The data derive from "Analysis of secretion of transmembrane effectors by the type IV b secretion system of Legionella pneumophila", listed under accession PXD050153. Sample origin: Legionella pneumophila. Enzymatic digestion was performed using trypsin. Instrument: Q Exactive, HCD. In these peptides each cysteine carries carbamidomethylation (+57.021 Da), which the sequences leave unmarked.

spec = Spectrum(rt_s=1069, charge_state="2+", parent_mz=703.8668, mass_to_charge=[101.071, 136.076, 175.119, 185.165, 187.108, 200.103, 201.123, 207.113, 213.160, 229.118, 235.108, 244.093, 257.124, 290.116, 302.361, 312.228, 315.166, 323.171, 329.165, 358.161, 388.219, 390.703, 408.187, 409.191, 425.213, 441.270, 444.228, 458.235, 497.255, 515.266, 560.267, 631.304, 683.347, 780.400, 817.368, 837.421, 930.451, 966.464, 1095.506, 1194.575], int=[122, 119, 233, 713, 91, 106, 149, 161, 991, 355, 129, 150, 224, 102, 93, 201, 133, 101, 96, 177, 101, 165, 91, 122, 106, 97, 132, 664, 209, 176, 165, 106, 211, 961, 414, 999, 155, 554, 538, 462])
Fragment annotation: y8 at 837.42, b2 at 213.16, y7 at 780.40, a2 at 185.17, y4 at 458.24, y9 at 966.46, y10 at 1095.51, y11 at 1194.58, internal VE at 229.12, y1 at 175.12, y6 at 683.35, b3 at 312.23, internal VEE at 358.16, y7^2+ at 390.70, internal VE-CO at 201.12, imm(Q) at 101.07, internal PPQ at 323.17, b4 at 441.27
Best match: IVVEEGPPQPADR, 99%
Modified residues: none; Theoretical neutral mass: 1405.7201 Da; Precursor error: -0.8 ppm; Matched intensity: 71%; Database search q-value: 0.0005; Stretches of unproven order: I1-V2, P8-Q9, P10-D12